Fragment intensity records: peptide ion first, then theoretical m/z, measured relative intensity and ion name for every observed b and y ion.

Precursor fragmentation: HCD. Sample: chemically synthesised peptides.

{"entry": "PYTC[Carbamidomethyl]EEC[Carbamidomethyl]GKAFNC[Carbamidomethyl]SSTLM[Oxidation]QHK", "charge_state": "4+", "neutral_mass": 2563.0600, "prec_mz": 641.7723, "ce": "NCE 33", "mzs": [147.113, 261.123, 284.172, 362.171, 387.202, 412.230, 522.202, 559.266, 598.739, 651.244, 672.350, 729.295, 773.397, 780.287, 860.429, 947.461], "intensities": [527, 860, 1000, 338, 214, 218, 355, 557, 269, 336, 341, 176, 608, 260, 469, 244], "ann": ["y1", "b2", "y2", "b3", "y6++", "y3", "b4", "y4", "b10++", "b5", "y5", "b12++", "y6", "b6", "y7", "y8"]}

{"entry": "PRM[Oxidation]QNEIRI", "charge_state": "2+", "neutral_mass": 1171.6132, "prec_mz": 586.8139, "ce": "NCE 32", "mzs": [132.102, 254.161, 288.203, 386.674, 401.287, 521.267, 772.341, 919.467], "intensities": [59, 257, 342, 82, 1000, 216, 545, 129], "ann": ["y1", "b2", "y2", "b6++", "y3", "b8++", "b6", "y7"]}

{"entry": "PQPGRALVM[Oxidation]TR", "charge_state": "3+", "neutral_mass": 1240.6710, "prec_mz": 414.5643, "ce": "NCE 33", "mzs": [175.119, 212.105, 226.119, 276.167, 410.245, 423.202, 431.750, 460.261, 508.787, 522.270, 572.816, 635.354, 706.392], "intensities": [67, 6, 212, 13, 3, 12, 5, 30, 1000, 16, 149, 12, 14], "ann": ["y1", "y3++", "b2", "y2", "b8++", "y3", "y7++", "y8++", "y9++", "y4", "y10++", "y5", "y6"]}

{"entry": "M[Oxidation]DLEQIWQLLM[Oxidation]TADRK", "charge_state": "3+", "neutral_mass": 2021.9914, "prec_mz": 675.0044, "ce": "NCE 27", "mzs": [147.113, 263.070, 303.214, 369.184, 376.154, 425.726, 482.268, 489.278, 505.196, 546.298, 590.326, 633.255, 639.337, 695.879, 737.361, 746.339, 759.909, 824.430, 850.445, 880.972, 932.418, 938.485, 963.529, 1060.477, 1091.588, 1173.561, 1277.667], "intensities": [66, 380, 121, 32, 333, 60, 80, 46, 88, 87, 102, 66, 355, 270, 173, 119, 518, 1000, 135, 541, 36, 306, 110, 44, 71, 21, 57], "ann": ["y1", "b2", "y2", "y6++", "b3", "y7++", "y8++", "y4", "b4", "y9++", "y5", "b5", "y10++", "y11++", "y6", "b6", "y12++", "y13++", "y7", "y14++", "b7", "y15++", "y8", "b8", "y9", "b9", "y10"]}

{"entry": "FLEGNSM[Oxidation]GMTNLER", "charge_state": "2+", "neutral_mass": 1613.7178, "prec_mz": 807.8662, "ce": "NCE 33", "mzs": [175.119, 261.160, 304.162, 390.202, 417.246, 531.289, 561.267, 632.336, 763.377, 820.398, 967.434, 1054.466, 1168.509, 1225.530, 1354.573], "intensities": [1000, 618, 245, 85, 159, 200, 32, 434, 157, 811, 196, 219, 102, 248, 132], "ann": ["y1", "b2", "y2", "b3", "y3", "y4", "b5", "y5", "y6", "y7", "y8", "y9", "y10", "y11", "y12"]}

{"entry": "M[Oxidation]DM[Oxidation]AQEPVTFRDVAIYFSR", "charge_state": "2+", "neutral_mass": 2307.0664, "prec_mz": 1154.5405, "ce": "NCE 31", "mzs": [175.119, 262.151, 263.070, 409.219, 572.283, 756.404, 785.922, 855.472, 949.992, 970.499, 1023.509], "intensities": [493, 111, 85, 145, 242, 101, 1000, 684, 257, 206, 215], "ann": ["y1", "y2", "b2", "y3", "y4", "y6", "y13++", "y7", "y16++", "y8", "y17++"]}

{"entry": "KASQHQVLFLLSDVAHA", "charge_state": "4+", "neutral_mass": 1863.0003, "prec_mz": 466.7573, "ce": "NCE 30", "mzs": [199.113, 200.139, 227.114, 256.627, 276.648, 298.151, 300.143, 340.677, 356.685, 390.212, 397.219, 415.230, 446.754, 451.594, 483.933, 512.246, 520.288, 552.289, 576.830, 599.278, 633.372, 680.347, 712.362, 779.416, 825.446, 892.500, 1039.568, 1152.652], "intensities": [7, 8, 267, 5, 8, 155, 55, 62, 33, 190, 200, 11, 571, 11, 6, 189, 1000, 18, 532, 605, 40, 17, 90, 37, 6, 47, 61, 8], "ann": ["y4++", "b2", "y2", "y5++", "b5++", "y3", "y6++", "b6++", "y7++", "b7++", "y4", "b4", "b8++", "b12+++", "y13+++", "y5", "b9++", "b5", "b10++", "y6", "b11++", "b6", "y7", "b7", "y8", "b8", "b9", "b10"]}

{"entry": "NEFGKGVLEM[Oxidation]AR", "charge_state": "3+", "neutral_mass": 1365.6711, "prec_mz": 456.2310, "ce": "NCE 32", "mzs": [175.119, 197.099, 244.093, 246.156, 261.621, 318.163, 391.161, 393.191, 460.255, 488.766, 522.234, 562.300, 576.278, 626.821, 633.299, 635.318, 732.367, 734.387, 791.408, 919.503, 976.524], "intensities": [170, 16, 247, 217, 16, 174, 65, 476, 275, 479, 1000, 333, 11, 42, 45, 738, 42, 142, 773, 16, 37], "ann": ["y1", "y3++", "b2", "y2", "y4++", "y5++", "b3", "y3", "y8++", "y9++", "y4", "y10++", "b5", "y11++", "b6", "y5", "b7", "y6", "y7", "y8", "y9"]}

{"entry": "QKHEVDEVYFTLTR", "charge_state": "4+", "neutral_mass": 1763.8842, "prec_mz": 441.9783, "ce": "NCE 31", "mzs": [175.119, 195.129, 245.653, 257.161, 276.167, 319.187, 369.182, 389.251, 394.220, 433.704, 483.238, 490.298, 523.262, 564.770, 622.331, 637.367, 737.358, 800.430, 866.400, 965.469, 1128.532], "intensities": [264, 17, 45, 19, 391, 15, 30, 625, 20, 183, 253, 1000, 31, 112, 31, 379, 21, 32, 89, 90, 17], "ann": ["y1", "y3++", "y4++", "b2", "y2", "y5++", "b6++", "y3", "b3", "b7++", "b8++", "y4", "b4", "b9++", "b5", "y5", "b6", "y6", "b7", "b8", "b9"]}

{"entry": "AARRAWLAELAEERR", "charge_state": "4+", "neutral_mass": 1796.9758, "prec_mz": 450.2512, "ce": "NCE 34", "mzs": [143.081, 166.114, 175.119, 228.146, 230.635, 263.664, 295.156, 299.183, 330.675, 331.220, 356.704, 362.868, 387.217, 413.246, 448.764, 451.738, 455.284, 460.263, 487.257, 500.607, 513.286, 526.321, 541.962, 543.799, 569.828, 589.305, 605.346, 636.838, 660.342, 669.867, 712.400, 734.389, 773.426, 1025.564], "intensities": [20, 358, 308, 119, 1000, 23, 29, 18, 67, 62, 28, 7, 351, 81, 234, 213, 10, 42, 718, 42, 888, 13, 105, 294, 247, 35, 167, 60, 30, 284, 7, 60, 7, 5], "ann": ["b2", "y2++", "y1", "b4++", "y3++", "b5++", "y4++", "b3", "y5++", "y2", "b6++", "y9+++", "y6++", "b7++", "b8++", "y7++", "b4", "y3", "y8++", "y12+++", "b9++", "b5", "b14+++", "y9++", "b10++", "y4", "b11++", "y10++", "y5", "b12++", "b6", "b13++", "y6", "b9"]}

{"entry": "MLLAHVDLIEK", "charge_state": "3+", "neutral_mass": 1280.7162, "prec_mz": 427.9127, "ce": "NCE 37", "mzs": [147.113, 245.132, 276.155, 389.239, 427.243, 462.761, 502.324, 519.303, 617.350, 716.419, 780.407, 853.478, 924.515], "intensities": [1000, 170, 666, 271, 818, 242, 262, 68, 453, 557, 47, 181, 141], "ann": ["y1", "b2", "y2", "y3", "y7++", "y8++", "y4", "y9++", "y5", "y6", "b7", "y7", "y8"]}

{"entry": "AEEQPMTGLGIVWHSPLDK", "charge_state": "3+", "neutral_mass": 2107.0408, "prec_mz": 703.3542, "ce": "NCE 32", "mzs": [147.113, 201.087, 262.140, 330.130, 348.687, 375.224, 441.727, 458.188, 472.277, 491.261, 547.803, 559.309, 576.314, 632.856, 661.367, 696.367, 711.891, 777.411, 825.937, 882.447, 889.967, 954.488, 981.515, 1094.599, 1151.621, 1264.705, 1321.726, 1422.774, 1553.814, 1650.867], "intensities": [109, 851, 151, 283, 24, 27, 39, 104, 451, 47, 13, 327, 97, 41, 120, 269, 334, 118, 1000, 341, 8, 24, 281, 88, 299, 62, 100, 112, 22, 31], "ann": ["y1", "b2", "y2", "b3", "y6++", "y3", "y7++", "b4", "y4", "y8++", "y9++", "y5", "y10++", "y11++", "y12++", "y6", "y13++", "y14++", "y15++", "y7", "y16++", "y17++", "y8", "y9", "y10", "y11", "y12", "y13", "y14", "y15"]}

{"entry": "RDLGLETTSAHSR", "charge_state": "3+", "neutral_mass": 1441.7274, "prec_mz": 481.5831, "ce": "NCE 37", "mzs": [175.119, 200.109, 235.627, 262.151, 272.135, 279.143, 329.667, 380.191, 385.219, 399.210, 442.241, 470.247, 501.254, 555.325, 557.279, 658.327, 684.367, 759.374, 785.415, 888.417, 973.495], "intensities": [790, 228, 75, 277, 90, 152, 66, 31, 77, 378, 959, 410, 28, 1000, 942, 570, 699, 369, 80, 52, 33], "ann": ["y1", "y3++", "y4++", "y2", "b2", "y5++", "y6++", "y7++", "b3", "y3", "b4", "y4", "y9++", "b5", "y5", "y6", "b6", "y7", "b7", "y8", "b9"]}